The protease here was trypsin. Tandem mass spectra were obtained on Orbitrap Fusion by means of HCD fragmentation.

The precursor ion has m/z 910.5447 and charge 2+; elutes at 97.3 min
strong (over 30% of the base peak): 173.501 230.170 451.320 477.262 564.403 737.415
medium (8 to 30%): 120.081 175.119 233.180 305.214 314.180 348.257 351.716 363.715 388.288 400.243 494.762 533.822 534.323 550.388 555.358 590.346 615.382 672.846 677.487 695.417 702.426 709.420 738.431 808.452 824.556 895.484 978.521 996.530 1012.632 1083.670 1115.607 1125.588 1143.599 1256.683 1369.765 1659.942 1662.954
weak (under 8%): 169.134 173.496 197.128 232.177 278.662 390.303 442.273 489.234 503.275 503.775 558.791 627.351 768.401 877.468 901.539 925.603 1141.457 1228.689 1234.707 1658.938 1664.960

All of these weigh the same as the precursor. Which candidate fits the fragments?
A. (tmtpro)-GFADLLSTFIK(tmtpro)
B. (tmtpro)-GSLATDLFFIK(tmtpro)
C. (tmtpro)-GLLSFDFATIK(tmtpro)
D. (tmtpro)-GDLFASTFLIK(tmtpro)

Candidate D.

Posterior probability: 99%
Peak labels:
| m/z | ion |
|---|---|
| 120.081 | imm F |
| 305.214 | tag ion |
| 451.320 | y1 |
| 477.262 | b2 |
| 533.822 | y7-NH3^2+ |
| 534.323 | y7-NH3^2+ M+1 |
| 564.403 | y2 |
| 590.346 | b3 |
| 677.487 | y3 |
| 709.420 | a4 |
| 737.415 | b4 |
| 808.452 | b5 |
| 824.556 | y4 |
| 877.468 | b6-H2O |
| 895.484 | b6 |
| 901.539 | precursor-H2O^2+ |
| 925.603 | y5 |
| 978.521 | b7-H2O |
| 996.530 | b7 |
| 1012.632 | y6 |
| 1083.670 | y7 |
| 1115.607 | a8 |
| 1125.588 | b8-H2O |
| 1143.599 | b8 |
| 1228.689 | a9 |
| 1256.683 | b9 |
| 1369.765 | b10 |